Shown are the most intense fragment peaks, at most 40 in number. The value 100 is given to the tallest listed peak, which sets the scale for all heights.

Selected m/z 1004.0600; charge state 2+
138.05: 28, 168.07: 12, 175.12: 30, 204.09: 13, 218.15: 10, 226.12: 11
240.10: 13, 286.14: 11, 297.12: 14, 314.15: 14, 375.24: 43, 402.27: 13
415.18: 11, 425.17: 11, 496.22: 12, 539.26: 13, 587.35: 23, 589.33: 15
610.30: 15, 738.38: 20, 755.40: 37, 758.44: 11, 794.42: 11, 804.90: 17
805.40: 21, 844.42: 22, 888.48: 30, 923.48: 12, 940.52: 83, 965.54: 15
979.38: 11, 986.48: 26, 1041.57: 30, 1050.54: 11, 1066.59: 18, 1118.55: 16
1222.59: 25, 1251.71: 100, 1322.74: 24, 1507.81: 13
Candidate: LKEQGQAPITPQQGQALAK isolated at M+1 90%
PTMs: none | Chemical formula: C87H148N26O28 | Bond coverage: 8 of 18 | Protein's organism: Homo sapiens | Observed mass: 2006.105 Da (M+1 peak) | Residues the ladder does not order: L1-Q4, G5-Q6, P8-I9, P11-Q13, G14-Q15, A16-L17, A18-K19
Peak assignments:
* 1251.71 = y12
* 940.52 = y9
* 755.40 = b7
* 1041.57 = y10
* 1322.74 = y13
* 587.35 = y6
* 738.38 = b7-NH3
* 1066.59 = b10
* 965.54 = b9
* 610.30 = internal PQQGQA
* 314.15 = internal QGQ
* 539.26 = internal PQQGQ
* 1507.81 = y15
* 402.27 = y4
* 226.12 = internal PQ
* 218.15 = y2

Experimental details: Organism(s): Homo sapiens. Recorded for this sample: material: colon mucosa biopsy (sigmoid); clinical group: ulcerative colitis (non-inflamed tissue); method: nanoLC C18, Q Exactive Plus, positive DDA, label-free. Proteins were cut into peptides with trypsin. These are HCD spectra.